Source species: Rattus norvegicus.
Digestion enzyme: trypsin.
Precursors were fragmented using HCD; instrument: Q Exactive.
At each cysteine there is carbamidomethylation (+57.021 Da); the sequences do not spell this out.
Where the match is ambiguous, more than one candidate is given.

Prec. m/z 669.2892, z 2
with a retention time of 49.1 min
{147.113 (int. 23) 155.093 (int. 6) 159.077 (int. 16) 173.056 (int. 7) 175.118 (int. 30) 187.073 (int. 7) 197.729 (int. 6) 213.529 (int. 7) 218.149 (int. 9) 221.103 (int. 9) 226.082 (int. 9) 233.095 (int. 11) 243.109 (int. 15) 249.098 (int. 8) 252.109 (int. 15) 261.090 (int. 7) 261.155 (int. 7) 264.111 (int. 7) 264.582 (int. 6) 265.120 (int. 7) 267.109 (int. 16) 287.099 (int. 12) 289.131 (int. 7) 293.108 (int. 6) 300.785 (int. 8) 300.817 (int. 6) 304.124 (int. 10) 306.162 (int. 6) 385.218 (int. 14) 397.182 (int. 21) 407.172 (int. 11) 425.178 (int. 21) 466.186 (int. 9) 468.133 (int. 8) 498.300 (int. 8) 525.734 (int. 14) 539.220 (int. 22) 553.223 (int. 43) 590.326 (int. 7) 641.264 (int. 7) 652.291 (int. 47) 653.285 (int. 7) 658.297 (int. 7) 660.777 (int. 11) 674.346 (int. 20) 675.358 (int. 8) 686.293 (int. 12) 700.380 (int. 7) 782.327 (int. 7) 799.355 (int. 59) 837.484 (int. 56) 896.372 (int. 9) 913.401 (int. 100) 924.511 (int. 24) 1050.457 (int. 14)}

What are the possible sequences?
{"TGEHNFVSCMR": 0.99}

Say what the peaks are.
159.08: b2 | 175.12: y1 | 187.07: int. GE | 249.10: int. EH-H2O | 252.11: int. HN | 267.11: int. EH | 289.13: y2-NH3 | 306.16: y2 | 397.18: a4 | 407.17: b4-H2O | 425.18: b4 | 466.19: y3 | 525.73: y8(2+) | 539.22: b5 | 553.22: y4 | 652.29: y5 | 658.30: a6 | 660.78: precursor-NH3(2+) | 686.29: b6 | 782.33: y6-NH3 | 799.36: y6 | 896.37: y7-NH3 | 913.40: y7 | 1050.46: y8
Probable second peptide in the scan: GDNQSPIELHTK/2 at m/z 669.84, with 147.11: y1 | 173.06: b2 | 287.10: b3 | 385.22: y3 | 498.30: y4 | 837.48: y7 | 924.51: y8